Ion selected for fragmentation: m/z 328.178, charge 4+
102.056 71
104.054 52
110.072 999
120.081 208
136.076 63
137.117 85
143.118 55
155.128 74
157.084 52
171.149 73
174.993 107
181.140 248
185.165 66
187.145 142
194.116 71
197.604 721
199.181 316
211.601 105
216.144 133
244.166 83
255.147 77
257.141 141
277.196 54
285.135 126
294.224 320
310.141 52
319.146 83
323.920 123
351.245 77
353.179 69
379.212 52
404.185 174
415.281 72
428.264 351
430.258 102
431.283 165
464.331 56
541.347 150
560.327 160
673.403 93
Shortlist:
#1 HFHNTLEHLR[Label:13C(6)], probability 99%
Modified residues: a heavy SILAC label on R10
Elemental formula: C52[13C]6H86N20O15
Backbone bonds with an ion: 7 of 9
Protein's organism: Homo sapiens
Observed mass: 1308.683 Da
Residues whose order the peaks leave open: H1-F2, N4-T5
Matched peaks:
102.056 71 imm. E
104.054 52 unassigned
110.072 999 imm. H
120.081 208 imm. F
136.076 63 unassigned
137.117 85 unassigned
143.118 55 unassigned
155.128 74 unassigned
157.084 52 unassigned
171.149 73 unassigned
174.993 107 unassigned
181.140 248 y(1)
185.165 66 unassigned
187.145 142 unassigned
194.116 71 unassigned
197.604 721 unassigned
199.181 316 unassigned
211.601 105 b(3)(2+)
216.144 133 y(3)(2+)
244.166 83 unassigned
255.147 77 unassigned
257.141 141 a(2)
277.196 54 y(2)-NH3
285.135 126 b(2)
294.224 320 y(2)
310.141 52 b(5)-H2O(2+)
319.146 83 b(5)(2+)
323.920 123 precursor-NH3(4+)
351.245 77 unassigned
353.179 69 unassigned
379.212 52 unassigned
404.185 174 b(3)-H2O
415.281 72 unassigned
428.264 351 unassigned
430.258 102 unassigned
431.283 165 y(3)
464.331 56 unassigned
541.347 150 unassigned
560.327 160 y(4)
673.403 93 y(5)

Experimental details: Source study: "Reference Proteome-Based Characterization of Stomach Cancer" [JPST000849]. The sample under study is from Homo sapiens. The sample: strain: SNU-16; material: cells; health: stomach cancer; fraction: fraction 6. Protease for the digest: trypsin. For these measurements the instrument was Q Exactive and fragmentation was done by HCD.